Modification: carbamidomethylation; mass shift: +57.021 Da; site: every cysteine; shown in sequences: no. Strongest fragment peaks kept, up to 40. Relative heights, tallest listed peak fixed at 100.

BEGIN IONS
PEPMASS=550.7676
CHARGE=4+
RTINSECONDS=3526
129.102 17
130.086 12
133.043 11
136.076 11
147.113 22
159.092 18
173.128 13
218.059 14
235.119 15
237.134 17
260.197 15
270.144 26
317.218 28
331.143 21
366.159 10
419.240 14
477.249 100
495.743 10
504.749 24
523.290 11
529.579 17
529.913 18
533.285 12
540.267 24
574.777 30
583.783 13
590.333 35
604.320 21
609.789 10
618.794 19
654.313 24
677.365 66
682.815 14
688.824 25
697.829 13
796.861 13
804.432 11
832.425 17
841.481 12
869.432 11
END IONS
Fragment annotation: 147.113 = y1; 260.197 = y2; 317.218 = y3; 477.249 = y4; 590.333 = y5; 677.365 = y6; 366.159 = b3; 869.432 = b7; 618.794 = b10++; 654.313 = b11++; 697.829 = b12++; 129.102 = y1-H2O; 130.086 = y1-NH3; 609.789 = b10-H2O++; 688.824 = b12-H2O++; 796.861 = b14-H2O++; 218.059 = internal CG; 235.119 = internal PH; 237.134 = internal HV; 331.143 = internal LCG; 133.043 = Imm-C(cam); 136.076 = Imm-Y
Interpretation: MPHVQYIHTEASESLCGLK (99%)
Modified residues: only the fixed ones; Error: -1.8 ppm; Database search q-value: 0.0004; From protein: Metalloproteinase inhibitor 3 (TIMP3, P35625); Precursor neutral mass: 2199.041 Da; Order not shown by the fragments: M1-H3, V4-I7, H8-E10

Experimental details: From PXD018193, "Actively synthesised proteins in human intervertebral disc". Origin (species): Homo sapiens. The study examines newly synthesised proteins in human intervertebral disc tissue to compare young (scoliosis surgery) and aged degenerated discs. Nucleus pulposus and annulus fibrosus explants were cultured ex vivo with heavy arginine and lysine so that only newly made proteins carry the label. Sample details: material: annulus fibrosus; treatment: ex vivo explant culture with heavy arginine and lysine in hypoxia (1% oxygen); time: 7 days; medium: arginine- and lysine-free alpha-MEM with 10% dialysed FBS, Arg6 and Lys4. Proteolysis: trypsin. Data were collected with HCD fragmentation on Orbitrap Fusion Lumos.